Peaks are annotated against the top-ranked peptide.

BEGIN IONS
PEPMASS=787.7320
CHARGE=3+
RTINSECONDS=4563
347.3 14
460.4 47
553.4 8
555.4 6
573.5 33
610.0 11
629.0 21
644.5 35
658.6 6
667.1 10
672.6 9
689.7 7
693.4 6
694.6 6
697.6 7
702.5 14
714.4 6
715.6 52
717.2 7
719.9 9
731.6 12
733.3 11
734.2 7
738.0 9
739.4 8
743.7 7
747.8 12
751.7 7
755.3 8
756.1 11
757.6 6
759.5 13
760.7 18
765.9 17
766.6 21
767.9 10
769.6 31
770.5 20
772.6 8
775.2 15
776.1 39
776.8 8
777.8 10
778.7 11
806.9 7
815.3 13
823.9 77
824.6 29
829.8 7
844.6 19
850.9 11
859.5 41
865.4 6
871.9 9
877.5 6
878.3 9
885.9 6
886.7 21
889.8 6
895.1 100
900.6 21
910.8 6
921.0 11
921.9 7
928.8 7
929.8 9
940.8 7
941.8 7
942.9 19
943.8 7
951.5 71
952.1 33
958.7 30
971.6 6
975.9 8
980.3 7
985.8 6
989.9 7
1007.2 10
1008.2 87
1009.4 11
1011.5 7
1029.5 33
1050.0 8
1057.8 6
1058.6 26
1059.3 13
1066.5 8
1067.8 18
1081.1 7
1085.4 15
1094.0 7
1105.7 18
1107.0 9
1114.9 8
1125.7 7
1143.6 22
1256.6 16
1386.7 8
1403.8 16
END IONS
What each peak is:
- y3 +TAR, 347.3
- y4 +L, 460.4
- y5 +I, 573.5
- y6 +A, 644.5
- y7 +A, 715.6
- y8 +E, 844.6
- y9 +N, 958.7
- y10 +M[Oxidation], 1105.7
- y10^2+, 553.4
- y11^2+ +L, 610.0
- y12^2+ +N, 667.1
- y13^2+ +E, 731.6
- y17^2+, 929.8
- y18^2+ +T, 980.3
- b9, 900.6
- b10 +E, 1029.5
- b11 +N, 1143.6
- b12 +L, 1256.6
- b12^2+, 629.0
- b13 +M[Oxidation], 1403.8
- b13^2+, 702.5
- b14^2+ +N, 759.5
- b15^2+ +E, 823.9
- b16^2+ +A, 859.5
- b17^2+ +A, 895.1
- b18^2+ +I, 951.5
- b19^2+ +L, 1008.2
- b20^2+ +T, 1058.6
- y5-H2O, 555.4
- y7-H2O, 697.6
- b10-H2O, 1011.5
- b11-H2O, 1125.7
- b13-NH3, 1386.7
- b13-H2O^2+, 693.4
Proposed sequence: TPGFTPADIENLM[Oxidation]NEAAILTAR (confident, 99%)
PTMs: oxidation on M13
Precursor mass error: +2.5 ppm
Explained intensity: 55%

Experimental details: Organism of origin: Clostridioides difficile 050-P50-2011. Recorded for this sample: material: cells (cytoplasmic proteome); genotype: wild type; treatment: low iron; dose: 0.2 µM iron; time: exponential growth phase; medium: Clostridium difficile minimal medium (CDMM). The peptides result from digestion with trypsin. Instrument: LTQ Orbitrap Elite; fragmentation: CID. Fragment tolerance: 0.5 m/z.